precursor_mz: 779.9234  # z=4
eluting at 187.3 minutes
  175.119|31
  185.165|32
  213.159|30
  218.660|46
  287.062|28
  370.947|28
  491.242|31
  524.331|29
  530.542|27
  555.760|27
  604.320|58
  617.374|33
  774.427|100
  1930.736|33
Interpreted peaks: 175.119 = y1 +R, 491.242 = y4 +ANM, 604.320 = y5 +I, 774.427 = y7 +GI, 213.159 = b2 +VL, 185.165 = a2
Ranked matches:
- VLLLDNLSEYIKPGMSIEDVLGIIANMR (tentative)
Precursor neutral mass: 3115.664 Da

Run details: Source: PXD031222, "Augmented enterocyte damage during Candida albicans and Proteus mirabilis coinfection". Organisms in this study: Candida albicans and Proteus mirabilis HI4320. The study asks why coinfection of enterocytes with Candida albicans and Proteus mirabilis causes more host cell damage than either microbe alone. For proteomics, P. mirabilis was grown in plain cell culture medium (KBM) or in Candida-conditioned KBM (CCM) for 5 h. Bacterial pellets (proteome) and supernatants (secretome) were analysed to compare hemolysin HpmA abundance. Sample conditions: strain: HI4320; medium: KBM cell culture medium; treatment: none (unconditioned medium); time: 5 h. The enzyme used for digestion was trypsin. Mass spectrometer: Q Exactive HF.